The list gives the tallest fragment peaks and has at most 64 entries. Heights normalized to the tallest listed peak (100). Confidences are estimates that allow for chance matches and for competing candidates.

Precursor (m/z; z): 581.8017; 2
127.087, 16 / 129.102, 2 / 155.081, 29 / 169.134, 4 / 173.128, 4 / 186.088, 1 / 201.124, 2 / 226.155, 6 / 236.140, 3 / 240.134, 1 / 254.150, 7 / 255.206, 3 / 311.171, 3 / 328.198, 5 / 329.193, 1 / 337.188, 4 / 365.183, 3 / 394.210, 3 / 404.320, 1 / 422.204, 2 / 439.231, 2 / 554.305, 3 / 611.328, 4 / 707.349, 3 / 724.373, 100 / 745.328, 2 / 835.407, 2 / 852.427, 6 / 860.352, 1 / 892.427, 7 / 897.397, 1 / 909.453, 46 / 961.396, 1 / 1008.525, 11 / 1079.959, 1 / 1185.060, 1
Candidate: GPVGQP[+15.9949]GPQGPR [fairly high, 90%]
PTMs: oxidation on P6
Elemental formula: C49H79N17O16
Monoisotopic mass: 1161.5891 Da
Mass error: -0.2 ppm
Share of listed intensity explained: 86%
Bond coverage: 7 of 11
Observed mass: 1161.589 Da
Order taken from the database: G1-P2, P8-Q9, G10-R12
What each peak is:
127.087  a2+
155.081  b2+
186.088  int. GQ
226.155  a3+
236.140  b3-H2O+
254.150  b3+
311.171  b4+
329.193  y3+
422.204  b5-NH3+
439.231  b5+
554.305  y5+
611.328  y6+
707.349  y7-NH3+
724.373  y7+
835.407  y8-NH3+
852.427  y8+
892.427  y9-NH3+
909.453  y9+
1008.525  y10+

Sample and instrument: The origin of the sample is Schistosoma mansoni. Recorded for this sample: material: esophageal fragment; time: adult, 45 days after mouse infection. Protease for the digest: trypsin.